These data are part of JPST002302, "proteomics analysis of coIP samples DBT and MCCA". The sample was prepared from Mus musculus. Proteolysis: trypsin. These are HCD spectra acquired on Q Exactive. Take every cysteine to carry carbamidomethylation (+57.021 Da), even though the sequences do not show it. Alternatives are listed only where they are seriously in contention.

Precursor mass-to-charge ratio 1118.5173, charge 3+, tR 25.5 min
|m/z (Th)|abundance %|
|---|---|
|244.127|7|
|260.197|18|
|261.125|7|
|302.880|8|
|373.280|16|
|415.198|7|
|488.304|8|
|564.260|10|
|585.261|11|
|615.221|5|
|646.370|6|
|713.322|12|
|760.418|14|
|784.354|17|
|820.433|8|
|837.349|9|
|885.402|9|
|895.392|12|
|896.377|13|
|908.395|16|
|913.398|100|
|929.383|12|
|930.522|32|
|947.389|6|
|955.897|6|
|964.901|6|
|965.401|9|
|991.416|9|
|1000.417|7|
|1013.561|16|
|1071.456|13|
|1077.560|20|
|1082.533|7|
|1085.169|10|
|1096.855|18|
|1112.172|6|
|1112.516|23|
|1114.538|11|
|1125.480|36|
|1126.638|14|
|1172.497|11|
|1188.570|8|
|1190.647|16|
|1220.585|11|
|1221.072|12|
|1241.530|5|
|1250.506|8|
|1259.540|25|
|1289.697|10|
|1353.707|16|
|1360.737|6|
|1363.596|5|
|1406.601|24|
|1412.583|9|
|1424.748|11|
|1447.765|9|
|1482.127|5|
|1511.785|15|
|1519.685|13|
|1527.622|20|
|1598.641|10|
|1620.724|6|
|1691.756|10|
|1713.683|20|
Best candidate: none found
Observed mass: 3352.530 Da